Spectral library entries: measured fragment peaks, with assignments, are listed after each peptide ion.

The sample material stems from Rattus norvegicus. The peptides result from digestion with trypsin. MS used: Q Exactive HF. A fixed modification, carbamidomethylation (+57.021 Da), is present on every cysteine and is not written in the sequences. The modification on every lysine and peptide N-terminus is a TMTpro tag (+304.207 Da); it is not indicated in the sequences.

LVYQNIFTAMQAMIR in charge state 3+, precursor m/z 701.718
1572.744   5.3,
1295.659   9.4 "y11",
1241.634   5.2,
1191.607   36.0,
1181.614   6.0 "y10",
1068.533   100.0 "y9",
1050.517   8.2 "y9-H2O",
1035.617   15.6 "b6",
963.496   34.6,
962.494   3.9,
922.532   74.1 "b5",
921.463   56.2 "y8",
905.505   5.8 "b5-NH3",
894.537   5.9 "a5",
877.434   3.8,
850.411   39.2,
849.410   4.3,
845.545   3.9,
821.493   4.1,
820.417   36.8 "y7",
808.489   46.1 "b4",
780.493   4.8 "a4",
751.458   5.8,
750.456   5.2,
749.379   29.8 "y6",
734.511   5.0,
697.457   7.3,
680.430   60.9 "b3",
652.437   4.6 "a3",
650.385   19.2,
618.339   15.1 "y5",
603.379   14.9,
564.404   9.6,
537.302   4.1,
531.382   8.0,
517.367   95.4 "b2",
490.281   10.7 "y4",
451.320   20.3,
446.233   5.2,
419.243   5.4 "y3",
418.298   36.1 "b1",
406.172   5.1 "YQN internal",
404.283   3.7,
390.304   6.2 "a1",
389.145   7.3,
388.288   4.7,
366.267   6.1,
348.256   34.9,
331.143   6.3 "AMQ internal",
305.214   11.2 "intact tag",
292.129   13.2 "YQ internal",
288.203   4.7 "y2",
243.109   6.3 "QN internal",
231.113   4.9,
230.170   4.1,
229.118   5.6,
226.082   4.9,
200.139   6.0,
181.097   5.7,
175.119   15.1 "y1",
166.086   4.3,
159.092   5.0,
136.076   52.4 "Imm-Y",
120.081   31.9 "Imm-F"
Match confidence: very high

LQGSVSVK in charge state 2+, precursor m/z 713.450
1917.107   1.5,
1425.892   100.0 "p",
1407.874   4.9,
1381.779   3.0,
1323.826   1.9,
1296.765   1.9,
1268.767   46.4,
1264.755   58.3,
1250.750   5.7,
1247.737   3.8,
1235.733   1.3,
1196.729   3.8,
1193.720   3.5,
1121.686   4.6,
1055.470   2.1,
1039.605   1.7,
1032.582   1.5,
1008.601   9.5 "y7",
993.592   1.1,
991.575   3.5 "y7-NH3",
990.591   1.5 "y7-H2O",
975.579   6.9 "b7",
957.568   6.3 "b7-H2O",
947.584   1.7 "a7",
880.542   10.9 "y6",
876.511   10.3 "b6",
858.500   2.4 "b6-H2O",
838.392   1.1,
834.453   1.2,
823.521   3.7 "y5",
789.479   10.7 "b5",
771.469   2.3 "b5-H2O",
761.485   3.2 "a5",
736.489   4.6 "y4",
690.411   8.1 "b4",
672.400   1.3 "b4-H2O",
637.420   15.0 "y3",
603.379   3.3 "b3",
550.388   5.0 "y2",
546.358   9.1 "b2",
518.362   1.3 "a2",
451.320   15.3 "y1",
418.298   14.9 "b1",
404.283   1.4,
390.304   5.9 "a1",
388.288   1.6,
323.225   2.5,
305.214   7.6 "intact tag",
233.180   4.7,
232.177   2.4,
230.170   7.1,
179.170   1.2,
136.076   1.3,
110.071   2.5
Match confidence: very high

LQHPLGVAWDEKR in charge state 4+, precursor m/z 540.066
2157.247   5.1 "p",
1997.114   7.3,
1593.883   4.4 "y11-H2O",
1483.785   3.6,
1474.834   62.1 "y10",
1377.781   46.4 "y9",
1343.699   4.1,
1316.707   32.2,
1313.698   16.6,
1299.684   3.6,
1264.697   62.9 "y8",
1219.653   15.3,
1216.645   7.6,
1207.675   5.4 "y7",
1133.564   4.3,
1108.607   10.2 "y6",
1108.590   5.1,
1106.570   12.5,
1104.562   17.7,
1049.642   3.2 "b7",
1037.569   5.1 "y5",
966.566   3.6,
950.579   5.3 "b6",
950.477   5.1,
949.530   6.2,
948.471   3.4,
893.556   3.2 "b5",
865.559   3.7 "a5",
845.432   4.3,
836.447   21.1,
808.452   100.0,
737.378   18.3,
709.384   52.0,
683.416   37.8 "b3",
677.488   31.7,
655.421   15.4 "a3",
607.421   7.7 "y2",
583.304   3.8,
564.404   22.5,
546.357   71.2 "b2",
545.354   4.3,
518.362   7.6 "a2",
518.326   7.0,
451.320   32.5,
435.325   6.5,
420.241   5.1,
418.298   30.8 "b1",
390.304   6.1 "a1",
388.289   3.2,
368.735   7.9 "y3^2+",
367.232   4.3 "PLGV internal",
339.239   3.9,
323.225   4.0,
305.214   10.0 "intact tag",
268.166   8.0 "PLG internal",
233.180   3.4,
231.109   3.4,
230.170   5.6,
211.144   5.5 "PL internal",
183.149   19.9 "PL-CO internal",
175.119   7.8 "y1",
159.092   3.6 "Imm-W",
120.081   5.4,
110.071   87.1 "Imm-H"
Match confidence: very high

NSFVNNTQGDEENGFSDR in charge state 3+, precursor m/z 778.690
2174.051   6.8,
1582.635   3.9 "y14",
1565.613   4.5 "y14-NH3",
1468.593   3.7 "y13",
1451.569   3.6 "y13-NH3",
1354.550   13.5 "y12",
1336.534   3.9 "y12-H2O",
1253.503   26.6 "y11",
1236.479   26.8 "y11-NH3",
1235.491   9.9 "y11-H2O",
1218.465   5.0,
1125.444   95.8 "y10",
1108.423   7.9 "y10-NH3",
1107.433   4.3 "y10-H2O",
1081.559   11.0 "b7",
1068.423   20.6 "y9",
1064.534   9.4 "b7-NH3",
1063.542   4.6 "b7-H2O",
1051.400   3.2 "y9-NH3",
980.510   21.1 "b6",
963.484   8.3 "b6-NH3",
953.395   38.8 "y8",
935.382   13.5 "y8-H2O",
866.468   40.0 "b5",
865.481   4.3,
838.474   3.8 "a5",
824.353   25.4 "y7",
807.331   3.9 "y7-NH3",
806.342   3.9 "y7-H2O",
769.452   4.4,
752.426   75.4 "b4",
724.431   13.4 "a4",
695.311   29.8 "y6",
678.284   6.3 "y6-NH3",
653.358   100.0 "b3",
635.347   10.0 "b3-H2O",
625.363   25.3 "a3",
607.352   3.9,
581.268   19.6 "y5",
532.278   4.3,
524.244   5.8 "y4",
523.764   3.4,
506.289   46.7 "b2",
488.279   7.6 "b2-H2O",
478.294   3.7 "a2",
419.257   14.3 "b1",
377.178   14.7 "y3",
330.140   3.6 "NNT internal",
323.225   3.1,
313.114   4.3,
312.130   4.9 "NNT-H2O internal",
305.214   3.2 "intact tag",
295.104   3.8,
290.146   4.1 "y2",
230.113   3.2 "TQ internal",
229.093   7.6 "NN internal",
216.098   5.4 "NT internal",
214.118   4.0 "VN internal",
212.066   4.3,
198.087   3.1 "NT-H2O internal",
184.071   2.8,
175.119   26.7 "y1",
120.081   38.8 "Imm-F",
119.081   2.8
Match confidence: very high